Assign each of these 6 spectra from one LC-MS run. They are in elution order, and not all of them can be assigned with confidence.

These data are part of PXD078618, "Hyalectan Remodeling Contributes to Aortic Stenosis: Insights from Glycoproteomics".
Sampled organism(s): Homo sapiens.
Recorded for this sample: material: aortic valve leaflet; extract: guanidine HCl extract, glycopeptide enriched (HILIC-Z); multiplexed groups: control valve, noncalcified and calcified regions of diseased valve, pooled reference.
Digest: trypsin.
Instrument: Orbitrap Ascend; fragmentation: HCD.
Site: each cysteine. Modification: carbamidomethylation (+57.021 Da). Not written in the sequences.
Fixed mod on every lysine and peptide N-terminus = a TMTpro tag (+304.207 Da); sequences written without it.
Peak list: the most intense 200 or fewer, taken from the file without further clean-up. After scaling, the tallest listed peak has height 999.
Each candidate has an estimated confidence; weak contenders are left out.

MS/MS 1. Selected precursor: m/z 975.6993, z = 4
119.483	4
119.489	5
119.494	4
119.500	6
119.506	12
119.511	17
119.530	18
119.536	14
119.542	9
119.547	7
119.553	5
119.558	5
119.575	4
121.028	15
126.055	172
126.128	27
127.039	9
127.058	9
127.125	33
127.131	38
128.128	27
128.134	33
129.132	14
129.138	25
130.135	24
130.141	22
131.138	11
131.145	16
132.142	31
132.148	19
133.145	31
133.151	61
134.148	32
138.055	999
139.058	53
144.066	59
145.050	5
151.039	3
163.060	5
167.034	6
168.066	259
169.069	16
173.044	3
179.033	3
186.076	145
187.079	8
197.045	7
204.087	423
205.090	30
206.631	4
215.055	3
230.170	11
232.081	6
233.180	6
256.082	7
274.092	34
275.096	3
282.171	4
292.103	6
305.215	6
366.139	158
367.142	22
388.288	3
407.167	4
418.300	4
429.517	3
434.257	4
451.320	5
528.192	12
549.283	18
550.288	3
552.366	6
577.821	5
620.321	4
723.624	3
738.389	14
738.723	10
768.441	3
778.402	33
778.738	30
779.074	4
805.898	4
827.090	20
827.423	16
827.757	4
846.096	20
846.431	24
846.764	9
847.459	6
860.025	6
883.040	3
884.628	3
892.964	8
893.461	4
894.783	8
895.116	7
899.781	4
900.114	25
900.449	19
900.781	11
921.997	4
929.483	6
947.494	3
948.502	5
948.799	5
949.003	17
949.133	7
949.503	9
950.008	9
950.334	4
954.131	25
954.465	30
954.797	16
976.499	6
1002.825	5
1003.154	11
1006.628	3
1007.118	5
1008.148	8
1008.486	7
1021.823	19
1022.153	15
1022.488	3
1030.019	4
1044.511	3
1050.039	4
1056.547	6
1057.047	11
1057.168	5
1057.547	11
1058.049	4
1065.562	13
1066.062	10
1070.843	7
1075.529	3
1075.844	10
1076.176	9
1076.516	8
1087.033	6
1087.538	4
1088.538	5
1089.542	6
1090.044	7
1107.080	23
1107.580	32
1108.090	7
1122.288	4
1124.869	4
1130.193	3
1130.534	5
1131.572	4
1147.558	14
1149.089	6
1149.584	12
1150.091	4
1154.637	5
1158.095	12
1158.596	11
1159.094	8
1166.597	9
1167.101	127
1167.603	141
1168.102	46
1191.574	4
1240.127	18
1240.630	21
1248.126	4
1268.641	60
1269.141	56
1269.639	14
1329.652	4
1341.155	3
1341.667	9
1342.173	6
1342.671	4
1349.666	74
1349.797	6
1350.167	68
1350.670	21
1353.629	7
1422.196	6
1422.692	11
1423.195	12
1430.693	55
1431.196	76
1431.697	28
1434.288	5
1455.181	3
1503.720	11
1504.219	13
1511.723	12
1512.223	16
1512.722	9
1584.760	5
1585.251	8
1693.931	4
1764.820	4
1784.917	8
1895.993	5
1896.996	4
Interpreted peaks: none made
Candidate peptides: unidentified

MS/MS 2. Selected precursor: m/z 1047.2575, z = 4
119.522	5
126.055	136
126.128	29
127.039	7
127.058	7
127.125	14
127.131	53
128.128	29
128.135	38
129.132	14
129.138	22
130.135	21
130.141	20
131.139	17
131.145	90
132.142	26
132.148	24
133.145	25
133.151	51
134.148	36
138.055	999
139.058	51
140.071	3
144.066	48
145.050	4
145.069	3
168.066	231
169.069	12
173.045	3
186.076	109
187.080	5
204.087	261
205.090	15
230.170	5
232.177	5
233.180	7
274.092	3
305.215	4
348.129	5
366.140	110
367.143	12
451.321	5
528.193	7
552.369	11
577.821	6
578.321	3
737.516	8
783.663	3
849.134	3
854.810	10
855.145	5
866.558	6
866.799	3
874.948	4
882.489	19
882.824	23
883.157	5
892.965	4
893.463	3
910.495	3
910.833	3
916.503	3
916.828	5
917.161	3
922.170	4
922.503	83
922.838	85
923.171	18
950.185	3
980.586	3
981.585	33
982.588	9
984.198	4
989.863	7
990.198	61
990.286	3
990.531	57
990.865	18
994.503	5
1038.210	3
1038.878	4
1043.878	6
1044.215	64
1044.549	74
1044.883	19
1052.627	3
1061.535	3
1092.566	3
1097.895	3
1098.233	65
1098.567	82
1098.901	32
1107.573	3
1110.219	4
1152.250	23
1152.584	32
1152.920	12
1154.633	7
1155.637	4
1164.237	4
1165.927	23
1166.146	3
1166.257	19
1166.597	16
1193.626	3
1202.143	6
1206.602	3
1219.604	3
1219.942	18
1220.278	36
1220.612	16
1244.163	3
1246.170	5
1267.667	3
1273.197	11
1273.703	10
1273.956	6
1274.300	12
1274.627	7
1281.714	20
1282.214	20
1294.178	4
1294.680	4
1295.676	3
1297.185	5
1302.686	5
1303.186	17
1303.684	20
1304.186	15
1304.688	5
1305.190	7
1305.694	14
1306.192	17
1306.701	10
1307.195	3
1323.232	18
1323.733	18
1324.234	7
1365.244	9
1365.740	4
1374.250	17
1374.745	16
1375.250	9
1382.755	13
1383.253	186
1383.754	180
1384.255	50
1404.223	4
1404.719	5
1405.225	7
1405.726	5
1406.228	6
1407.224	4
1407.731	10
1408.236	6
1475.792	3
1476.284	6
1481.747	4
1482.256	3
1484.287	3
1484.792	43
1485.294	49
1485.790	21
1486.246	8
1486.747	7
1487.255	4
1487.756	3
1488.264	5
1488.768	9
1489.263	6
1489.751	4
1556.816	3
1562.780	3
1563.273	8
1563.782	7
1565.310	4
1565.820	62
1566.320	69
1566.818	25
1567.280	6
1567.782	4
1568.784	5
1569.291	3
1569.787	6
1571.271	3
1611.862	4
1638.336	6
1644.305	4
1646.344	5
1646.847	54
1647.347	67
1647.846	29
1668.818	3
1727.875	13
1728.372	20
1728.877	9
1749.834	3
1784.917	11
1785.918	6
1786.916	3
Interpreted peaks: none made
Candidate peptides: none found

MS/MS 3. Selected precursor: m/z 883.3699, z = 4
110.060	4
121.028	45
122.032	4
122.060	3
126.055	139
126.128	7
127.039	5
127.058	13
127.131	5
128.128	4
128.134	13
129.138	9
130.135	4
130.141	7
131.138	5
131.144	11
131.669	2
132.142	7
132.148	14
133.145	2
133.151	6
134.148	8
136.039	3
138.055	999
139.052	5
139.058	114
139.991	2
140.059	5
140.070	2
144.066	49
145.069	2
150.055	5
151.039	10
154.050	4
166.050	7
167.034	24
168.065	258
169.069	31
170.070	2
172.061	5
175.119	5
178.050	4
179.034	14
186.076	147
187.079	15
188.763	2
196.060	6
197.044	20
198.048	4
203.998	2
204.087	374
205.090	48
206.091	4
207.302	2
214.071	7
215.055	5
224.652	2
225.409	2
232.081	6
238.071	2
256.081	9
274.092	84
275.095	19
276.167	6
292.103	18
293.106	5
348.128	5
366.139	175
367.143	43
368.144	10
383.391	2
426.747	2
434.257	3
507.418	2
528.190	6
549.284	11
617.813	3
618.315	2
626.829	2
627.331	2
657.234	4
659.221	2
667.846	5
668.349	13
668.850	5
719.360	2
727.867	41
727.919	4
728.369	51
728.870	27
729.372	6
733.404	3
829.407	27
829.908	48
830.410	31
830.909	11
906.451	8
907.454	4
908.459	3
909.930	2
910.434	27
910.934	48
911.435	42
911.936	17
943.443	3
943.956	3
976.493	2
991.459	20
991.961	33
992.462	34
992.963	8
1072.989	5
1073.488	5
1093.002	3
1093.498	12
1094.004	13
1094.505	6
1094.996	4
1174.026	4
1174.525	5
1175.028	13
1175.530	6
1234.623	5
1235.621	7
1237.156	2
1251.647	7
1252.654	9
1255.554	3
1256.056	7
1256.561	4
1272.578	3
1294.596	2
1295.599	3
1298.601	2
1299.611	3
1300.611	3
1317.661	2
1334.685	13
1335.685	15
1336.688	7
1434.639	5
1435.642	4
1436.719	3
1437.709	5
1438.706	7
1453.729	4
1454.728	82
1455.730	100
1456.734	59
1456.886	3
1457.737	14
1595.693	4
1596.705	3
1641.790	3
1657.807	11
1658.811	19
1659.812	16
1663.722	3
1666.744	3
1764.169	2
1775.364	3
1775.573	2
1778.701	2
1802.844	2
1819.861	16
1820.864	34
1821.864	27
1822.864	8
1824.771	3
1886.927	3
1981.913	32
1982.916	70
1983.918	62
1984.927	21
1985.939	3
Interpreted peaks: none made
Candidate peptides: unassigned

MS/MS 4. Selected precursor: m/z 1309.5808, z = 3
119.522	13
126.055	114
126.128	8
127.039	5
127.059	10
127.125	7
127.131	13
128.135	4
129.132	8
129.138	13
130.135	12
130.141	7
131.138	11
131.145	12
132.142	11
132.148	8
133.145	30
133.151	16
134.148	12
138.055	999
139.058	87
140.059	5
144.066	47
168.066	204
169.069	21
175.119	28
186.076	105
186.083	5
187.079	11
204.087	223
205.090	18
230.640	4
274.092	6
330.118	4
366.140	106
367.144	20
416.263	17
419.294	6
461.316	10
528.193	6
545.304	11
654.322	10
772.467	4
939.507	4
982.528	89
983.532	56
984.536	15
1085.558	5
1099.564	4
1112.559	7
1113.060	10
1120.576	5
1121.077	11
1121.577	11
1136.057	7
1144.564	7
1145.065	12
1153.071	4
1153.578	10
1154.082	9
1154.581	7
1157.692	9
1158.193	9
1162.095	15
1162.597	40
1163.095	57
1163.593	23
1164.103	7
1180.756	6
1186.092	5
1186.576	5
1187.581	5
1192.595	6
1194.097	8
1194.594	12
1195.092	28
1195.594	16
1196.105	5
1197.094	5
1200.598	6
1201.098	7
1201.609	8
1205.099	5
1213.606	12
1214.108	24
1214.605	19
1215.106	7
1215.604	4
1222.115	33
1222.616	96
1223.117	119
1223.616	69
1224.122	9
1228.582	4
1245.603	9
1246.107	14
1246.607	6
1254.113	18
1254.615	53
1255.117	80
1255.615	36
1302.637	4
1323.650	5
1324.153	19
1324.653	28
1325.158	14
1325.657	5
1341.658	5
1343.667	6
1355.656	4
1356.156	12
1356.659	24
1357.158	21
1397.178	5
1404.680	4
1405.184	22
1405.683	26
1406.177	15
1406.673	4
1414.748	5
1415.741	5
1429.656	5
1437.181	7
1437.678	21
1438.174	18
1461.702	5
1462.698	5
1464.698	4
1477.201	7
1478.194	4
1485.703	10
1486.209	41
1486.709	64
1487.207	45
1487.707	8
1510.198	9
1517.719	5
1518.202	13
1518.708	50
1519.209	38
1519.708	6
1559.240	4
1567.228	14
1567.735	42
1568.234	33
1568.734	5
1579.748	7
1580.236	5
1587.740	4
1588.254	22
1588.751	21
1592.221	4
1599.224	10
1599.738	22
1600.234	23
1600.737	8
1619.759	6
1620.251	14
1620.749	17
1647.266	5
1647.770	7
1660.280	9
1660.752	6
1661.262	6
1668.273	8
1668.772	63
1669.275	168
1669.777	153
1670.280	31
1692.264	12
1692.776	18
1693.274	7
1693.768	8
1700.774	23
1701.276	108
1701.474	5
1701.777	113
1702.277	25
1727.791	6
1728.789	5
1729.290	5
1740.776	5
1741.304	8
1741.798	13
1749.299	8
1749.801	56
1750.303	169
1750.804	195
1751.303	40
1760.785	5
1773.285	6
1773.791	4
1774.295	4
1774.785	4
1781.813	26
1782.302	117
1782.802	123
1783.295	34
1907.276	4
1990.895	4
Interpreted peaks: none made
Candidate peptides: unknown

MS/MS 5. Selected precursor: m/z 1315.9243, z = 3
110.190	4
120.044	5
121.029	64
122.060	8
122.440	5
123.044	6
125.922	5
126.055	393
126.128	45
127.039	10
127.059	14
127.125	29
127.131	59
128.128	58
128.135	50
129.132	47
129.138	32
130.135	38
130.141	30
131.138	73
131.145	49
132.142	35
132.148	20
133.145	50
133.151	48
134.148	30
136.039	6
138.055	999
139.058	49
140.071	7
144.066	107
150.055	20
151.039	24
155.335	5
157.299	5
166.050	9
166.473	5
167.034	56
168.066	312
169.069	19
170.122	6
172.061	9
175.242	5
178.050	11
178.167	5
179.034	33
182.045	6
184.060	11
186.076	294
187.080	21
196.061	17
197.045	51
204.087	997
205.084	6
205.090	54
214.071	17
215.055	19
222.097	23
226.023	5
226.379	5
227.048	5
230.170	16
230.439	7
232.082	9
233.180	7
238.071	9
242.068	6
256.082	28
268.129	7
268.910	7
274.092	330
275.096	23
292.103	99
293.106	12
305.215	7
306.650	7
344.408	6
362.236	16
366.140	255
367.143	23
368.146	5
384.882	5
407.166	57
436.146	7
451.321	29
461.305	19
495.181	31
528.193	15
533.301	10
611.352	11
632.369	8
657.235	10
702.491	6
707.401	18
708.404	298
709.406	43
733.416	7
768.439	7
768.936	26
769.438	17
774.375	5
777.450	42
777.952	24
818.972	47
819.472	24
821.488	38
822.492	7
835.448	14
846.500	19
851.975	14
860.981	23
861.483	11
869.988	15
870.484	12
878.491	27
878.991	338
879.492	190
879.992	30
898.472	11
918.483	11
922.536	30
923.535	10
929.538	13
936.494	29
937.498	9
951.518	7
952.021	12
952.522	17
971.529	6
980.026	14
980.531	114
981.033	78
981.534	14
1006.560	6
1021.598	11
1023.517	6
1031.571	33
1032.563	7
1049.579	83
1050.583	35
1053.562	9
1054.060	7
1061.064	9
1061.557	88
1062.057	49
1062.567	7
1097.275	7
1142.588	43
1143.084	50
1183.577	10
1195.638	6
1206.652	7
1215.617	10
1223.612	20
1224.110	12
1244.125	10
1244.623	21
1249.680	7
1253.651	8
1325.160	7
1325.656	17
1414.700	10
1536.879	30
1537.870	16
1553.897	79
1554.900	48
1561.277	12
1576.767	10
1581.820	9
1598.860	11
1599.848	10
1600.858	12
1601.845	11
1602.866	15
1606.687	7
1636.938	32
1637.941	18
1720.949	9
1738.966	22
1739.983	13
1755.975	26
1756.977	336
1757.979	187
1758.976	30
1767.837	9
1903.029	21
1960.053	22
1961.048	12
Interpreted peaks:
y1+ +K	451.321
y2+ +C	611.352
y3+ +P	708.404
y4+ +L	821.488
y5+ +T	922.536
y6+ +V	1021.598
b1+ +G	362.236
b3+ +GN	533.301
b6+ +VTL	846.500
oxonium HexNAc fragment	138.055
oxonium HexNAc fragment	144.066
oxonium HexNAc-2H2O	168.066
oxonium HexNAc-H2O	186.076
oxonium HexNAc	204.087
oxonium NeuAc-H2O	274.092
oxonium NeuAc	292.103
oxonium HexHexNAc	366.140
oxonium Hex2HexNAc	528.193
Y0++	777.450
Y1++	878.991
Y1+Fuc++	952.021
Y2++	980.531
Y3++	1061.557
Y4++	1142.588
Y5++	1223.612
Y0+	1553.897
Y1+	1756.977
Y1+Fuc+	1903.029
Y2+	1960.053
whole tag	305.215
reporter ion	126.128
reporter ion	127.125
reporter ion	127.131
reporter ion	128.128
reporter ion	128.135
reporter ion	129.132
reporter ion	129.138
reporter ion	130.135
reporter ion	130.141
reporter ion	131.138
reporter ion	131.145
reporter ion	132.142
reporter ion	132.148
reporter ion	133.145
reporter ion	133.151
reporter ion	134.148
oxonium HexNAc fragment M+1	139.058
oxonium HexNAc-2H2O M+1	169.069
oxonium HexNAc-H2O M+1	187.080
oxonium HexNAc M+1	205.090
oxonium NeuAc-H2O M+1	275.096
oxonium NeuAc M+1	293.106
oxonium HexHexNAc M+1	367.143
oxonium HexHexNAc M+2	368.146
y3+ M+1	709.406
Y0++ M+1	777.952
y4+ M+1	822.492
Y1++ M+1	879.492
Y1++ M+2	879.992
y5+ M+1	923.535
Y1+Fuc++ M+1	952.522
Y2++ M+1	981.033
Y2++ M+2	981.534
Y3++ M+1	1062.057
Y3++ M+2	1062.567
Y4++ M+1	1143.084
Y5++ M+1	1224.110
Y0+ M+1	1554.900
Y1+ M+1	1757.979
Y1+ M+2	1758.976
Y2+ M+1	1961.048
Candidate peptides:
1. GGN(HexNAc5Hex4Fuc1NeuAc2)VTLPCK - 0.90
Molecular formula: C147[13C]14H267N21[15N]4O84S; Error: +1.2 ppm; Residues whose order the peaks leave open: G2-N3

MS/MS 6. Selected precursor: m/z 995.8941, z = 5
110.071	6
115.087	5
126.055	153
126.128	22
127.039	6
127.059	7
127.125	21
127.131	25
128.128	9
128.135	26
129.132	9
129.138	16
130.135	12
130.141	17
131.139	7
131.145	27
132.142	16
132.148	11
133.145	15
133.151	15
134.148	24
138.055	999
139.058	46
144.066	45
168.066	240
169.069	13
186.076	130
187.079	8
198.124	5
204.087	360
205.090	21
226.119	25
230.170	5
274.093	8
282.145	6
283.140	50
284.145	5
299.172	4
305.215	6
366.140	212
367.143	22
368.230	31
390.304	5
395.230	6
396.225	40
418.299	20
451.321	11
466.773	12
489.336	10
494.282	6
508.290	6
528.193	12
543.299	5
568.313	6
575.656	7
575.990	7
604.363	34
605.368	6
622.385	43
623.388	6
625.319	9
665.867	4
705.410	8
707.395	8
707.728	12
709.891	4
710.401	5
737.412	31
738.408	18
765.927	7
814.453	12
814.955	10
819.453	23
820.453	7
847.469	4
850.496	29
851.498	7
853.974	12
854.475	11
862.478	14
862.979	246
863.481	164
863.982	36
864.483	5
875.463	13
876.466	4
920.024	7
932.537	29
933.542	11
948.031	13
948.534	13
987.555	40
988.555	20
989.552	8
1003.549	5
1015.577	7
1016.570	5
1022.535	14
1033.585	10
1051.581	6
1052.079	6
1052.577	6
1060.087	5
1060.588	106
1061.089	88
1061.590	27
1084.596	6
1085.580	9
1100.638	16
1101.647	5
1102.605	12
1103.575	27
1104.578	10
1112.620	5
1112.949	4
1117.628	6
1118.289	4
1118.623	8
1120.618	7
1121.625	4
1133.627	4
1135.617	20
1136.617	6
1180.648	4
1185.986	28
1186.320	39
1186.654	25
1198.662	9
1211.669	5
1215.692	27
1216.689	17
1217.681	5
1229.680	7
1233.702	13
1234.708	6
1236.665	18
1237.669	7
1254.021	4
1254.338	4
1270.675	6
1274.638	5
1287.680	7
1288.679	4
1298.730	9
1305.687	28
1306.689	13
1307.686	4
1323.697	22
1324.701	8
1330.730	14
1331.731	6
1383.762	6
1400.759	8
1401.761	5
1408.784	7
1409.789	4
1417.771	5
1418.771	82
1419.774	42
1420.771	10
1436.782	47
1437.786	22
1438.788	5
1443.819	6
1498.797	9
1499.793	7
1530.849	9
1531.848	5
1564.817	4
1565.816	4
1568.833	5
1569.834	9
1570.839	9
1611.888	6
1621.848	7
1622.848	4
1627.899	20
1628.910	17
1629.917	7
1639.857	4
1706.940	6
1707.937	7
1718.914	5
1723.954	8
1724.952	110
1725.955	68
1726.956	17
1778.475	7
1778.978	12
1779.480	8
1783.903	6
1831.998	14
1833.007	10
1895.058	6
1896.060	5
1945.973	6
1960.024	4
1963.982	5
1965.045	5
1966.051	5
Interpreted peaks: none made
Candidate peptides: no confident match